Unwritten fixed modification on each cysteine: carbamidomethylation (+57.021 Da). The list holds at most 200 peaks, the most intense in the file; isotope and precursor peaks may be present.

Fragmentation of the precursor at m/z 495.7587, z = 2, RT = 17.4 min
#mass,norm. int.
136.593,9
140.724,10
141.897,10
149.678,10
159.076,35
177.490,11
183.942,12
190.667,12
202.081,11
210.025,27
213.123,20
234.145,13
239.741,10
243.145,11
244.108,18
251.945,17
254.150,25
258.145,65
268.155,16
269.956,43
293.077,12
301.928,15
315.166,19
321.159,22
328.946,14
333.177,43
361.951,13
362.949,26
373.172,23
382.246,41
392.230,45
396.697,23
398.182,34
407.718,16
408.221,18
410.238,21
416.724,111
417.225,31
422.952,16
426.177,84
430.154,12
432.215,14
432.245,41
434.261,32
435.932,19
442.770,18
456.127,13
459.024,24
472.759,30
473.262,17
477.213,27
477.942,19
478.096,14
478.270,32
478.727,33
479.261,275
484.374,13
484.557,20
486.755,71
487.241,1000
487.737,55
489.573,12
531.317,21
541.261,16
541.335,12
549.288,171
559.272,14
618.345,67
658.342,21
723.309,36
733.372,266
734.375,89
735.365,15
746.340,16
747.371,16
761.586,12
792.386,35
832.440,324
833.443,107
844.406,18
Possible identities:
1. SAVDSVVADK (confident, 99%)
Mods: none; Elemental formula: C41H71N11O17; Precursor mass error: -0.1 ppm; Bond coverage: 7 of 9; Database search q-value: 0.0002; Order taken from the database: S1-A2, A8-D9
Assigned peaks:
159.076 → b2
258.145 → b3
315.166 → y3-H2O
333.177 → y3
373.172 → b4
407.718 → y8-H2O 2+
416.724 → y8 2+
417.225 → y8 2+ iso1
432.245 → y4
486.755 → precursor-H2O 2+
487.241 → precursor-NH3 2+
531.317 → y5
541.261 → b6-H2O
559.272 → b6
618.345 → y6
658.342 → b7
733.372 → y7
734.375 → y7 iso1
832.440 → y8
833.443 → y8 iso1
844.406 → b9

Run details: The sample was taken from Staphylococcus aureus. The sample: strain: USA300 JE2; material: cells; medium: tryptic soy agar with 100 mM MgCl2; time: 24 h growth; extract: streptavidin enrichment of probe-labelled proteins. enzyme=trypsin. Instrument = LTQ Orbitrap; fragmentation = CID.